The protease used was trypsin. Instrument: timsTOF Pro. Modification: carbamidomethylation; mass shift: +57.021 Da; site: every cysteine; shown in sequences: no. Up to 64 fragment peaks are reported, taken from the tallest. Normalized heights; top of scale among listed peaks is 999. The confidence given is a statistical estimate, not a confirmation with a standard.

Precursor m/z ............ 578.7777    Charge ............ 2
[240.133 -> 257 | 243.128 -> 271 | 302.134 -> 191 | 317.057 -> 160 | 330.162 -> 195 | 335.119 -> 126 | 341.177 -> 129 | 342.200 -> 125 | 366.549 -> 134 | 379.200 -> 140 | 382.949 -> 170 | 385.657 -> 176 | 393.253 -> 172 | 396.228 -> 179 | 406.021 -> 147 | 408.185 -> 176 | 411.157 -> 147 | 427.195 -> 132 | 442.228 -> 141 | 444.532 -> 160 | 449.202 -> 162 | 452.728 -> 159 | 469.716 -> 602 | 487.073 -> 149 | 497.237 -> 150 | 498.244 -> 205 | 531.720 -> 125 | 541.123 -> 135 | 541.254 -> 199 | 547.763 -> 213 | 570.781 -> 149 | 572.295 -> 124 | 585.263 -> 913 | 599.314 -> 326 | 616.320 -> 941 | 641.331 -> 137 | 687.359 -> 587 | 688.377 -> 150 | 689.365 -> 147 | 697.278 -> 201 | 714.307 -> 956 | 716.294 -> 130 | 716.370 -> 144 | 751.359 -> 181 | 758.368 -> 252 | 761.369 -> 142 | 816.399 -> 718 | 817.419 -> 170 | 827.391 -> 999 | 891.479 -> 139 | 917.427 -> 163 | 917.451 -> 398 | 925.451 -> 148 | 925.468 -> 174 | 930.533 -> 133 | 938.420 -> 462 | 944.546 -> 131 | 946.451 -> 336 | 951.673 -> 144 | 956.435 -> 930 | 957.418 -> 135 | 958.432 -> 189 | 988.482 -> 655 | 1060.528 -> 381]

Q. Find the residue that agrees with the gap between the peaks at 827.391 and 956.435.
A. The gap equals 129.044 and corresponds to glutamate (E), which has a residue mass of 129.043.

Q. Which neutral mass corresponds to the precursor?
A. 1155.541 Da, i.e. (m/z − 1.00728) × 2.

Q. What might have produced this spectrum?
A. SLELESHADR
Chance of being right: 98%
Could also be: -

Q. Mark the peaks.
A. 498.24 is y4; 585.26 is y5; 714.31 is y6; 827.39 is y7; 956.44 is y8; 330.16 is b3; 572.30 is b5; 697.28 is y6-NH3; 938.42 is y8-H2O; 469.72 is y8-H2O++; 411.16 is int SHAD